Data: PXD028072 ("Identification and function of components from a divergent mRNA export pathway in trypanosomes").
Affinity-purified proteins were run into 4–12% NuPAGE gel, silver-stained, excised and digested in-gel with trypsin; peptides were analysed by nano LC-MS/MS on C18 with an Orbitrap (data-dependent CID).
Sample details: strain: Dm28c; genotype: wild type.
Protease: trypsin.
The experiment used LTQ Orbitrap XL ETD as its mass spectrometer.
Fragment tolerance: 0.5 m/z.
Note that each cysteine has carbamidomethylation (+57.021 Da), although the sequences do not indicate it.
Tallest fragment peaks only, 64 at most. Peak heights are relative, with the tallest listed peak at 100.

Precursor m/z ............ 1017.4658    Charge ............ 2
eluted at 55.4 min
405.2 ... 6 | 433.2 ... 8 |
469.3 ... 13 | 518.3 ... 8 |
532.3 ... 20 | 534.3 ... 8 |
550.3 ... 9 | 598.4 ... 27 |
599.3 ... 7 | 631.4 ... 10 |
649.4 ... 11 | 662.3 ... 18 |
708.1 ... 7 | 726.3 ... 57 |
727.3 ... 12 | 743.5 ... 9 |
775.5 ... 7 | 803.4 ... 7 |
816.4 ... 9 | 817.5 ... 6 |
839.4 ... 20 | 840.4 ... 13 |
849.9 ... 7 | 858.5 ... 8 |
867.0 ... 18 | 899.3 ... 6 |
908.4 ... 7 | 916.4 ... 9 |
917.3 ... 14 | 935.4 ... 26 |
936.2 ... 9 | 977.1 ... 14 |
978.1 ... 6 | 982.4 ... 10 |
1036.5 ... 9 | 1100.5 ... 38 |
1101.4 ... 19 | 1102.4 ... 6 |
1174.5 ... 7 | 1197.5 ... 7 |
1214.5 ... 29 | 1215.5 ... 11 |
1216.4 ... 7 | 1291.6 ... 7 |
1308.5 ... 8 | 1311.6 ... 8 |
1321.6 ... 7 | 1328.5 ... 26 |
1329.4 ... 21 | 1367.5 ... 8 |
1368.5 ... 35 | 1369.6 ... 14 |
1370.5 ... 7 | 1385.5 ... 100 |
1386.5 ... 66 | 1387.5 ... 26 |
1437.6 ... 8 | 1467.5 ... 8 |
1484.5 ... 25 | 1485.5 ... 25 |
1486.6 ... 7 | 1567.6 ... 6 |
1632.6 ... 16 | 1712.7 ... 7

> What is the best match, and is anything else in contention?
* MAVTFVGNNTCIQEM[+15.9949]FR: 99%

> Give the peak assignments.
469.3 y3 | 532.3 b5-H2O | 550.3 b5 | 598.4 y4 | 599.3 y4 M+1 | 631.4 b6-H2O | 649.4 b6 | 708.1 y5-H2O | 726.3 y5 | 727.3 y5 M+1 | 803.4 b8-NH3 | 816.4 y13++ | 839.4 y6 | 840.4 y6 M+1 | 867.0 y14++ | 916.4 b9-H2O or y15++ | 917.3 b9-NH3 | 982.4 y7-NH3 | 1100.5 y8 | 1101.4 y8 M+1 | 1197.5 y9-NH3 | 1214.5 y9 | 1215.5 y9 M+1 | 1291.6 b12-NH3 | 1308.5 b12 | 1311.6 y10-NH3 | 1328.5 y10 | 1329.4 y10 M+1 | 1367.5 y11-H2O | 1368.5 y11-NH3 | 1369.6 y11-NH3 M+1 | 1385.5 y11 | 1386.5 y11 M+1 | 1467.5 y12-NH3 | 1484.5 y12 | 1485.5 y12 M+1 | 1712.7 b15